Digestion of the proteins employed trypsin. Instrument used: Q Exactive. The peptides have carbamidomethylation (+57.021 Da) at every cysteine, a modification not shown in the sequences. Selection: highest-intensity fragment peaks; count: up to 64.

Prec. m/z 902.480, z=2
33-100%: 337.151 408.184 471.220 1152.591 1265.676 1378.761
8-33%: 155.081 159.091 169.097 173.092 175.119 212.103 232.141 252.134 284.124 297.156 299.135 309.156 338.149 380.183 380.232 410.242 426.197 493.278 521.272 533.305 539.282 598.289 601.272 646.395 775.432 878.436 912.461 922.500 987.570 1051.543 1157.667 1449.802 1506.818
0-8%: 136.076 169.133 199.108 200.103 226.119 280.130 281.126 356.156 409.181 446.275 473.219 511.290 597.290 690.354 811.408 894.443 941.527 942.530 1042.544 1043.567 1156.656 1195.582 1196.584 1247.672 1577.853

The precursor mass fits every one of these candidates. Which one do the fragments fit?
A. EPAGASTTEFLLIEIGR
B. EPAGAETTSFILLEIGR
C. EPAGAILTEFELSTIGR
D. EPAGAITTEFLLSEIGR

Choice C, EPAGAILTEFELSTIGR. The counts of b and y ions that match are 7 for A, 7 for B, 16 for C and 9 for D.

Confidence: firm, 99%
Assignments:
m/z 175.12: y1
m/z 232.14: y2
m/z 446.28: y4
m/z 533.31: y5
m/z 646.40: y6
m/z 775.43: y7
m/z 922.50: y8
m/z 1051.54: y9
m/z 1152.59: y10
m/z 1265.68: y11
m/z 1378.76: y12
m/z 1449.80: y13
m/z 1506.82: y14
m/z 1577.85: y15
m/z 426.20: b5
m/z 539.28: b6
m/z 1247.67: y11-H2O
m/z 280.13: b3-H2O
m/z 337.15: b4-H2O
m/z 408.18: b5-H2O
m/z 521.27: b6-H2O
m/z 199.11: a2
m/z 511.29: a6
m/z 169.10: internal-PA
m/z 200.10: internal-AGA
m/z 226.12: internal-PAG
m/z 297.16: internal-PAGA
m/z 410.24: internal-PAGAI